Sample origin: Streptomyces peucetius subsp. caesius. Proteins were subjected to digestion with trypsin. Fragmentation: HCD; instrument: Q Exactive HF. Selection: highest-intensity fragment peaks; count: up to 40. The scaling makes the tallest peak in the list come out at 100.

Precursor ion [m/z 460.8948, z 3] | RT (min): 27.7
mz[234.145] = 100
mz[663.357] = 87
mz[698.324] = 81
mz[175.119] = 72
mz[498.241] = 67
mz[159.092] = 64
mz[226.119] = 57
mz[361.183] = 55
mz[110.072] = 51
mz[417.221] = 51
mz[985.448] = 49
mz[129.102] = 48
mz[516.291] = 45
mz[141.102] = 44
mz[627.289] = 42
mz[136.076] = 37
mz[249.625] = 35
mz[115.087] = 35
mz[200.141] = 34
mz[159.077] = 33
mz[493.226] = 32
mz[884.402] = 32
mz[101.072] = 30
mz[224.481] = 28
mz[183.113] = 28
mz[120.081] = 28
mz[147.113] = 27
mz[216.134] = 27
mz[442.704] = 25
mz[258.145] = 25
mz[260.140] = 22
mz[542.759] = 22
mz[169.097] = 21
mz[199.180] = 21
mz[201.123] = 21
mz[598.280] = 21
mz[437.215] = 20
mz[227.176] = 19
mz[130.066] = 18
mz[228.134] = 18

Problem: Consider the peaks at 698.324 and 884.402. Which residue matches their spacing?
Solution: Between the peaks lies a gap of 186.078, matching tryptophan (W), for which the residue mass is 186.079.

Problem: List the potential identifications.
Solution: {"APQVTWAEHGER": 0.99}

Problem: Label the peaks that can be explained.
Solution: 101.072 -> immonium Q; 110.072 -> immonium H; 141.102 -> a2+; 159.092 -> immonium W; 169.097 -> b2+; 175.119 -> y1+; 183.113 -> VT-H2O internal; 200.141 -> QV-CO internal; 201.123 -> VT internal; 226.119 -> PQ internal; 228.134 -> QV internal; 249.625 -> y4++; 361.183 -> y3+; 437.215 -> y11+++; 442.704 -> y7++; 493.226 -> y8++; 498.241 -> y4+; 542.759 -> y9++; 598.280 -> y10-NH3++; 627.289 -> y5+; 698.324 -> y6+; 884.402 -> y7+; 985.448 -> y8+
Apparently also in the isolation window: TGVFVGNAR (2+, m/z 460.75): 159.077 -> b2+; 258.145 -> b3+; 417.221 -> y4+; 516.291 -> y5+; 663.357 -> y6+